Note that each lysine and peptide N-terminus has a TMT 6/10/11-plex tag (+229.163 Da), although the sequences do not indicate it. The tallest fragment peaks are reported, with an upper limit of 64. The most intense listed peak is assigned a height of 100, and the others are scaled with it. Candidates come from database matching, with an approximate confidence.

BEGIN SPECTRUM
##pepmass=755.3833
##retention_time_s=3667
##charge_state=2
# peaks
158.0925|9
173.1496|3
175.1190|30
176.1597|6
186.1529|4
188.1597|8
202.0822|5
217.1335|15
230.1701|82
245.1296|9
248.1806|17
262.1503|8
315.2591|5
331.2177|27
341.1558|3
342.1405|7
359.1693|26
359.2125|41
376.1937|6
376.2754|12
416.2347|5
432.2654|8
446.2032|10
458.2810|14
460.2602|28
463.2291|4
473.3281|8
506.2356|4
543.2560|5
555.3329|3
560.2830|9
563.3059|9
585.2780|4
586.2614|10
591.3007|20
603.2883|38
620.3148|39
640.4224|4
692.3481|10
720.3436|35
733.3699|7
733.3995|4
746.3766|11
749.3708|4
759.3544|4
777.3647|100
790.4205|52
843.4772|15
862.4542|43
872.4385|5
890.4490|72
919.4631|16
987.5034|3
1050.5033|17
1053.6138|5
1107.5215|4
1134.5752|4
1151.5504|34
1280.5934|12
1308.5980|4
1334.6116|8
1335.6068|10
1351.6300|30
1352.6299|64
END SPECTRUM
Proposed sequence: ETMEGLPFNSR - high
Mods: only the fixed ones | Chemical formula: C62[13C]4H105N16[15N]O21S | Mass error: +1.6 ppm | Intensity explained: 74% | Bonds covered: 10 of 10 | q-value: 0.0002 | From protein: Neprilysin-like 18 (Nepl18, Q9VAS2) | Protein's organism: Drosophila melanogaster | Observed mass: 1508.752 Da | Residues the ladder does not order: none
Peak assignments: 158.0925 is y1-NH3, 175.1190 is y1, 202.0822 is int NS, 217.1335 is int PF-CO, 230.1701 is tag ion, 245.1296 is int PF, 262.1503 is y2, 331.2177 is a1, 359.1693 is y3-NH3, 359.2125 is b1, 376.1937 is y3, 432.2654 is a2, 446.2032 is int PFNS, 460.2602 is b2, 506.2356 is y4-NH3, 563.3059 is a3, 591.3007 is b3, 603.2883 is y5-NH3, 620.3148 is y5, 692.3481 is a4, 720.3436 is b4, 733.3995 is y6, 746.3766 is precursor-H2O^2, 749.3708 is a5, 759.3544 is b5-H2O, 777.3647 is b5, 790.4205 is y7, 862.4542 is a6, 872.4385 is b6-H2O, 890.4490 is b6, 919.4631 is y8, 987.5034 is b7, 1050.5033 is y9, 1134.5752 is b8, 1151.5504 is y10

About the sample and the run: The material is from Drosophila melanogaster. Conditions of this sample: run type: fraction series; strain: w1118; material: thorax (skeletal muscle), male; mixed conditions: age 1 week and 8 weeks; fraction: 13. The peptides come from proteins digested with trypsin. Setup: Orbitrap Fusion, HCD.